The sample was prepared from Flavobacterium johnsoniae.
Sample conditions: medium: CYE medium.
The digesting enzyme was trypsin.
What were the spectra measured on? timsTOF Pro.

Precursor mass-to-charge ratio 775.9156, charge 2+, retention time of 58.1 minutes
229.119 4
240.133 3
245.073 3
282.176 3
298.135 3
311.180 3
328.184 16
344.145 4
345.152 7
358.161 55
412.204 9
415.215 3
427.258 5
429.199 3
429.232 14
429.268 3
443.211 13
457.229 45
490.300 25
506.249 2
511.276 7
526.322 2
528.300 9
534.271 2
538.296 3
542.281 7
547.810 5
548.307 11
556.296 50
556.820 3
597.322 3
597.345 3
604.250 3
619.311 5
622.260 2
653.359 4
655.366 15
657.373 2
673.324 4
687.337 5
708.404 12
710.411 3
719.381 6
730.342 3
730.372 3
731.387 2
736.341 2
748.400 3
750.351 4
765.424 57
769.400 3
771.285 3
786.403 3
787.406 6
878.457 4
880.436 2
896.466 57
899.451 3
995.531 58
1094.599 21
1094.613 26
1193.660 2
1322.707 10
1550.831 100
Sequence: LDEVVVMGFASQKK
Estimated confidence: 99%
Other contenders: none
Molecular formula: C69H115N17O21S
Precursor mass error: -0.5 ppm
Explained intensity: 79%
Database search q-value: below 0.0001
Protein: SusC-like TonB-dependent receptor (Fjoh_4814, A5FAF5)
Measured neutral mass: 1549.817 Da
Residues whose order the peaks leave open: F9-A10, S11-K14
Fragment assignments: 1550.831 (precursor), 995.531 (y9), 896.466 (y8), 765.424 (y7), 358.161 (b3), 556.296 (b5), 457.229 (b4), 490.300 (y4), 1094.599 (y10), 328.184 (internal EVV), 655.366 (b6), 429.232 (a4), 443.211 (internal DEVV), 708.404 (y6), 1322.707 (y12), 528.300 (a5), 719.381 (y13++), 427.258 (internal EVVV), 547.810 (y10++), 344.145 (internal DEV), 229.119 (b2), 878.457 (y8-H2O), 653.359 (y12-NH3++), 597.345 (y11++), 538.296 (b5-H2O), 786.403 (b7), 748.400 (y7-NH3), 1193.660 (y11)